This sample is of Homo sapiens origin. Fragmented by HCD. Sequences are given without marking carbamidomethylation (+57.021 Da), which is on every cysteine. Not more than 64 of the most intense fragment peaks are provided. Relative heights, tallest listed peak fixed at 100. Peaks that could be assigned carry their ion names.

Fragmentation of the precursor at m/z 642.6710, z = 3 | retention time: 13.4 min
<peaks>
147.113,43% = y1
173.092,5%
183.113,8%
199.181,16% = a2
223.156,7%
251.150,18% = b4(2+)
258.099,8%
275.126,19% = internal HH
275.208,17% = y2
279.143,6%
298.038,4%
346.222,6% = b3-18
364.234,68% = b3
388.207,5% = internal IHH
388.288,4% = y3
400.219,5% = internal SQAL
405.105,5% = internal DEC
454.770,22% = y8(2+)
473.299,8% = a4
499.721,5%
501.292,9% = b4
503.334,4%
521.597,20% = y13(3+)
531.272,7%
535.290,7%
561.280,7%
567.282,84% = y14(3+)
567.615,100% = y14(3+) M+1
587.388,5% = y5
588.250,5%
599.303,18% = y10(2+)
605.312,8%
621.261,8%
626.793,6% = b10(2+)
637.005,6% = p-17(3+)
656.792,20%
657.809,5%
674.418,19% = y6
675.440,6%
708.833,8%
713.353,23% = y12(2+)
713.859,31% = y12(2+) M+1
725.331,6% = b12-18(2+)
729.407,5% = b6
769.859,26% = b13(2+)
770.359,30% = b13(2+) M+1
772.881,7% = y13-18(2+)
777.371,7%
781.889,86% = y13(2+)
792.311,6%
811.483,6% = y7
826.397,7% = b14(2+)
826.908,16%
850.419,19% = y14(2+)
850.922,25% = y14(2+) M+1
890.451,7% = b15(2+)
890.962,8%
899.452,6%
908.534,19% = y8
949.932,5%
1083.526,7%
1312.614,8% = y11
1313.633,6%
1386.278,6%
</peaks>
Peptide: IIHHLDECPHSQALKK
Confidence: near certain, 99%
Competing matches: none
PTMs: only the fixed ones; Formula: C84H136N26O24S; Monoisotopic mass: 1924.9942 Da; Precursor mass error: -1.5 ppm; Explained intensity: 81%; Bonds covered: 12 of 15; Source protein: Anterior gradient protein 2 homolog (AGR2, O95994); Taxon: Homo sapiens; Order not shown by the fragments: E7-C8, Q12-A13